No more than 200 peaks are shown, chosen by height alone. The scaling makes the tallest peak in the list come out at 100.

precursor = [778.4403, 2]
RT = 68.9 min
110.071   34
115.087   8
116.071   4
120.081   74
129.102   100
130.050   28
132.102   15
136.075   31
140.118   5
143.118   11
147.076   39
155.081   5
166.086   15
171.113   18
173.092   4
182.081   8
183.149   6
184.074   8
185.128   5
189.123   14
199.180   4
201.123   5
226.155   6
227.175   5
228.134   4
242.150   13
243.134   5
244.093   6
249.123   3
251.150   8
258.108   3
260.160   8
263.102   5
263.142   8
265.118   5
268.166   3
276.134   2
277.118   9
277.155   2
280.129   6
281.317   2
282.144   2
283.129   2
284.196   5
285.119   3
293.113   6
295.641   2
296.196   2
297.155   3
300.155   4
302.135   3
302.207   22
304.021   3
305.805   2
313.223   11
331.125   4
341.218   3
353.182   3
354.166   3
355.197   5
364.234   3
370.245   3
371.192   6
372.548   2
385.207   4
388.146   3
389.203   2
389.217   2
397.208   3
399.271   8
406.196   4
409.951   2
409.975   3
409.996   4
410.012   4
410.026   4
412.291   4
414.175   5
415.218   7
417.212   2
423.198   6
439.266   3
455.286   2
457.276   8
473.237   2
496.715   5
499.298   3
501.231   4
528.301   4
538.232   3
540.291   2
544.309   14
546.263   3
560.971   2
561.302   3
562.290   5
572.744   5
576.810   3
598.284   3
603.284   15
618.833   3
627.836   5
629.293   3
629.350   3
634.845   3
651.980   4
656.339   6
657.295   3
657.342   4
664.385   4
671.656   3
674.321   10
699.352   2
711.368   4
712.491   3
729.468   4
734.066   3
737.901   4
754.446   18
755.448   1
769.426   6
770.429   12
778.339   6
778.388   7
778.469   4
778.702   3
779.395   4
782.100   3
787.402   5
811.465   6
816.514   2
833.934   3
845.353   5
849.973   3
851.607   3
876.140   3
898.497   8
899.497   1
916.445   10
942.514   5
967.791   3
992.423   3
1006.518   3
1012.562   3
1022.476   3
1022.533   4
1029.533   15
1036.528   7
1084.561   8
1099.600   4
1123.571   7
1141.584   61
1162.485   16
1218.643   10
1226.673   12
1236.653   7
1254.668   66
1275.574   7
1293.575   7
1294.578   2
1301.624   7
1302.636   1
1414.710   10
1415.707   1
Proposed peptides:
1. KAIGSSPLGSGEGLLGL (99%)
Formula: C68H118N18O23; Theoretical neutral mass: 1554.8617 Da; From protein: Ribonucleoprotein PTB-binding 1 (RAVER1, Q8IY67); Taxon: Homo sapiens
Peak annotations:
- y_1, 132.102
- y_2, 189.123
- y_3, 302.207
- y_11, 1012.562
- y_12, 1099.600
- b_3, 313.223
- b_4, 370.245
- b_5, 457.276
- b_6, 544.309
- b_8, 754.446
- b_9, 811.465
- b_10, 898.497
- b_12, 1084.561
- b_13, 1141.584
- b_14, 1254.668
- b_14(2+), 627.836
- y_2-H2O, 171.113
- y_3-H2O, 284.196
- b_3-NH3, 296.196
- b_5-H2O, 439.266
- b_13-H2O, 1123.571
- b_13-H2O(2+), 562.290
- b_14-H2O, 1236.653
- b_14-H2O(2+), 618.833
- a_14, 1226.673
- p-H2O(2+), 769.426
- int(AIG), 242.150
- int(GEG), 244.093
- int(PLG), 268.166
- int(EGL-H2O), 282.144
- int(EGL), 300.155
- int(GSGE), 331.125
- int(GLLG), 341.218
- int(SPLG), 355.197
- int(SSPL), 385.207
- b_8 M+1, 755.448
- b_10 M+1, 899.497

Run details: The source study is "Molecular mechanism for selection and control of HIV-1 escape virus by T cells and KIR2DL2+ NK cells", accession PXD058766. The study covers Homo sapiens and Human immunodeficiency virus 1. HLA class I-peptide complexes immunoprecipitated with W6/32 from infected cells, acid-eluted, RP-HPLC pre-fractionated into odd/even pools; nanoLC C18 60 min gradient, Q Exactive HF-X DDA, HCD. Experimental condition: strain: CD4.221-C*12:02; material: B lymphoblastoid cells; treatment: HIV-1 NL4-3 PolV472A infection; genotype: virus Pol V472A mutant; time: 3 days post infection; extract: HLA class I peptides (W6/32 immunoprecipitation); fraction: even fraction pool. Was there a digestion step? No, the peptides were measured without protease treatment.